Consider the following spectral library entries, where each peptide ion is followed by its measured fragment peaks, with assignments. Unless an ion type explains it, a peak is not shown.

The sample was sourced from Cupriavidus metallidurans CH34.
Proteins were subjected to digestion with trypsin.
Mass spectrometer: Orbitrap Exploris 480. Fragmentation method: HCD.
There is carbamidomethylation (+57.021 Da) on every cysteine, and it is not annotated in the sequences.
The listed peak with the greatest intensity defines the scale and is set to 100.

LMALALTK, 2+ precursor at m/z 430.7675
104.053 ... 43 Imm-M;
129.102 ... 64 y1-18;
130.087 ... 13 y1-17;
147.113 ... 26 y1;
217.136 ... 100 a2;
230.150 ... 13 y2-18;
245.132 ... 39 b2;
248.160 ... 41 y2;
256.165 ... 55 int ALA;
286.179 ... 8 int ALT;
316.169 ... 15 b3;
361.246 ... 26 y3;
369.252 ... 12 int ALAL;
387.203 ... 19 int MALA;
545.364 ... 21 y5;
616.403 ... 72 y6;
747.443 ... 28 y7
ID confidence: high

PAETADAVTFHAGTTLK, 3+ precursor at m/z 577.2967
155.081 ... 9 int TA-18;
159.077 ... 7 int GT;
169.097 ... 100 b2;
171.114 ... 7 int AV;
173.092 ... 30 int TA;
173.129 ... 7 int VT-28;
185.091 ... 11 int TT-18;
187.071 ... 13 int AD;
197.128 ... 8 int TL-18;
201.087 ... 26 int AE;
201.123 ... 8 int VT;
203.102 ... 8 int TT;
209.103 ... 7 int HA;
213.086 ... 19 int ET-18;
215.140 ... 7 int TL;
231.098 ... 10 int ET;
258.109 ... 14 int ADA;
260.196 ... 20 y2;
270.145 ... 6 a3;
284.126 ... 18 int AET-18;
288.120 ... 20 int TAD;
298.140 ... 41 b3;
302.135 ... 12 int AET;
361.243 ... 7 y3;
364.208 ... 19 y7(2+);
386.183 ... 8 int TFH;
488.270 ... 9 y9(2+);
488.768 ... 10 y9(2+) iso1;
519.315 ... 27 y5;
537.799 ... 7 y10(2+);
567.245 ... 8 b6-18;
585.247 ... 17 b6;
590.351 ... 48 y6;
630.835 ... 6 y12(2+);
656.289 ... 14 b7;
666.349 ... 8 y13(2+);
727.412 ... 48 y7;
874.481 ... 24 y8;
957.500 ... 9 y9-18;
975.521 ... 65 y9;
1074.595 ... 19 y10;
1145.637 ... 16 y11;
1260.659 ... 16 y12;
1331.711 ... 12 y13
ID confidence: high

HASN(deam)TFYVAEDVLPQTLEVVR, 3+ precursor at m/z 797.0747
171.113 ... 7 int VA;
173.092 ... 6 int AE-28;
175.119 ... 21 y1;
183.149 ... 11 int LP-28;
201.087 ... 10 int AE;
201.124 ... 8 int EV-28;
211.143 ... 6 int LP;
226.118 ... 17 int PQ;
229.119 ... 5 int EV;
245.076 ... 8 int ED;
316.115 ... 11 int AED;
411.671 ... 5 b7(2+);
461.205 ... 10 b8(2+);
471.273 ... 9 y8(2+);
512.209 ... 6 b5;
659.281 ... 11 b6;
716.424 ... 14 y6;
822.334 ... 24 b7;
844.495 ... 7 y7;
921.412 ... 20 b8;
941.543 ... 100 y8;
992.464 ... 8 b9;
1054.625 ... 15 y9;
1121.484 ... 6 b10;
1136.653 ... 6 y10-17;
1236.513 ... 22 b11;
1448.664 ... 7 b13
ID confidence: fairly high

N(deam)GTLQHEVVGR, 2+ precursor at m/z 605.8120
145.060 ... 5 a2;
158.092 ... 7 y1-17;
173.055 ... 6 b2;
175.119 ... 28 y1;
187.144 ... 8 int TL-28;
215.112 ... 5 y2-17;
215.138 ... 4 int TL;
232.140 ... 19 y2;
242.148 ... 6 int LQ;
246.108 ... 8 a3;
249.098 ... 4 int HE-18;
256.092 ... 24 b3-18;
266.122 ... 3 int QH;
267.109 ... 6 int HE;
274.103 ... 37 b3;
314.181 ... 4 y3-17;
331.209 ... 17 y3;
348.693 ... 21 y6(2+);
359.195 ... 8 a4;
366.178 ... 4 int HEV;
369.177 ... 12 b4-18;
387.186 ... 5 b4;
403.717 ... 18 y7-18(2+);
404.211 ... 20 y7-17(2+);
412.722 ... 3 y7(2+);
430.277 ... 30 y4;
465.242 ... 3 int HEVV;
469.262 ... 6 y8(2+);
519.787 ... 7 y9(2+);
539.292 ... 7 y10-18(2+);
539.786 ... 4 y10-17(2+);
541.311 ... 3 y5-18;
548.301 ... 18 y10(2+);
559.319 ... 45 y5;
596.804 ... 7 p-18(2+);
597.303 ... 13 p-17(2+);
652.306 ... 5 b6;
679.352 ... 4 y6-17;
696.378 ... 100 y6;
764.324 ... 3 b7-17;
781.342 ... 7 b7;
806.424 ... 9 y7-18;
807.416 ... 21 y7-17;
824.436 ... 56 y7;
880.419 ... 6 b8;
937.519 ... 13 y8;
1038.563 ... 3 y9
ID confidence: high

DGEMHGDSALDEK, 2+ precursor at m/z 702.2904
147.113 ... 73 y1;
173.056 ... 18 b2;
217.083 ... 38 int DE-28;
229.118 ... 14 int LD;
241.114 ... 13 int MH-28;
245.076 ... 11 int DE;
258.144 ... 100 y2-18;
269.107 ... 19 int MH;
274.103 ... 19 a3;
276.155 ... 77 y2;
302.099 ... 77 b3;
391.181 ... 37 y3;
486.222 ... 58 y9(2+);
504.267 ... 12 y4;
542.206 ... 30 a5;
551.744 ... 27 y10(2+);
570.198 ... 41 b5;
627.222 ... 17 b6;
662.344 ... 16 y6;
777.360 ... 14 y7;
829.271 ... 25 b8;
834.375 ... 93 y8;
882.303 ... 25 b9-18;
900.315 ... 33 b9;
971.453 ... 49 y9;
1013.404 ... 25 b10;
1128.427 ... 47 b11;
1257.459 ... 13 b12
ID confidence: high